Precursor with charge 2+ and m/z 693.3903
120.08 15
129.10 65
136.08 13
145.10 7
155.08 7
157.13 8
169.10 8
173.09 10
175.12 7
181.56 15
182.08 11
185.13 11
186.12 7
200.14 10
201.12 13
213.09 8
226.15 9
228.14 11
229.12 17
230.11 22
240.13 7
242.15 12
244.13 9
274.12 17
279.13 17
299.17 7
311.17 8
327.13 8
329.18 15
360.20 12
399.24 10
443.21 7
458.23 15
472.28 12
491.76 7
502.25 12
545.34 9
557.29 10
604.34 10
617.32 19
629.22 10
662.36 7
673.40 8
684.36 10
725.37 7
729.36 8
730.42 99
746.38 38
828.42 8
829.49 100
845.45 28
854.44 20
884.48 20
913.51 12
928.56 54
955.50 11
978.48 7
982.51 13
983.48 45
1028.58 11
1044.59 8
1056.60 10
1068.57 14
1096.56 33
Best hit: LDTQVVGQTGVIR 99%
PTMs: none; Share of listed intensity explained: 34%; Organism: Homo sapiens; Peptide ends: one end was not made by the enzyme; Order not fixed by the main ion series: L1-D2, T9-I12
What each peak is: 175.12 = y1, 545.34 = y5, 673.40 = y6, 730.42 = y7, 829.49 = y8, 928.56 = y9, 1056.60 = y10, 229.12 = b2, 458.23 = b4, 557.29 = b5, 201.12 = a2, 311.17 = internal-TQV-H2O, 329.18 = internal-TQV

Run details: The specimen is from Homo sapiens. Proteolysis: chymotrypsin. Fragmentation was carried out by HCD, with Orbitrap Eclipse as the instrument.